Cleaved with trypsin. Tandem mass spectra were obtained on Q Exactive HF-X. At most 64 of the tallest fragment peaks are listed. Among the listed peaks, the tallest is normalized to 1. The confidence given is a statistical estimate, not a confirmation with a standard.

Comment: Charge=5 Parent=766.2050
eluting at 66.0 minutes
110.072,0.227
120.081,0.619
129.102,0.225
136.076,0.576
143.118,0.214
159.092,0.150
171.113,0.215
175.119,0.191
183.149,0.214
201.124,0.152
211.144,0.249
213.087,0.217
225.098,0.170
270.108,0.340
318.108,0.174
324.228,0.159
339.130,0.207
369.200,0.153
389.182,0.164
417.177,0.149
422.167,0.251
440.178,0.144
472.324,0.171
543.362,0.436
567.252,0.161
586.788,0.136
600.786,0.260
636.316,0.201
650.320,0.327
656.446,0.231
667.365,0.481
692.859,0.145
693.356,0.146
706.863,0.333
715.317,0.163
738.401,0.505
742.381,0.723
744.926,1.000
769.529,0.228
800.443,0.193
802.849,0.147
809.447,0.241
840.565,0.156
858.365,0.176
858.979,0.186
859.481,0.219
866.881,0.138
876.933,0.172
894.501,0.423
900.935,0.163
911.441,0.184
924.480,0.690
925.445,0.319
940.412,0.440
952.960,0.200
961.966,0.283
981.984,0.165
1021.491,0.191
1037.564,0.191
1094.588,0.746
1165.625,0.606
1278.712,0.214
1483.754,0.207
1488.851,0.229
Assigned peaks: 175.119 y1 +R, 369.200 y3 +GH, 667.365 y6 +GLQ, 738.401 y7 +A, 924.480 y8 +W, 1037.564 y9 +L, 1094.588 y10 +G, 1165.625 y11 +A, 1278.712 y12 +L, 1488.851 y14 +PL, 744.926 y14++, 809.447 y15++ +E, 858.979 y16++ +V, 894.501 y17++ +A, 225.098 b2 +HS, 567.252 b5 +VQD, 600.786 b11++, 650.320 b12++ +V, 706.863 b13++ +L, 1483.754 b14 +A, 742.381 b14++, 876.933 b17++ +PDG, 800.443 y15-H2O++, 911.441 b18-H2O++, 961.966 b19-H2O++, 143.118 int. VA-CO, 171.113 int. VA, 183.149 int. PL-CO, 201.124 int. TV, 211.144 int. PL, 213.087 int. PD, 270.108 int. PDG, 324.228 int. PLL, 110.072 imm. H, 136.076 imm. Y, 159.092 imm. W, 859.481 y16++ 13C
Candidates, best first:
#1 HSVQDGKEYGVVLAPDGSTVAVEPLLAGLWAGLQGHR [confident]
PTMs: none
Share of listed intensity explained: 67%
Cleavages seen: 20 of 36
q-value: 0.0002
Measured neutral mass: 3825.989 Da
Stretches of unproven order: H1-S2, V3-D5, G6-V11, P15-G17, S18-V20, P24-L25, G32-Q34, G35-H36
Likely co-fragmented peptide: NRWEEPNQKLYNVEATSYALLALLAR, charge 4, m/z 766.41; its peaks: 472.324 y4, 543.362 y5, 656.446 y6, 715.317 b5, 769.529 y7, 840.565 y8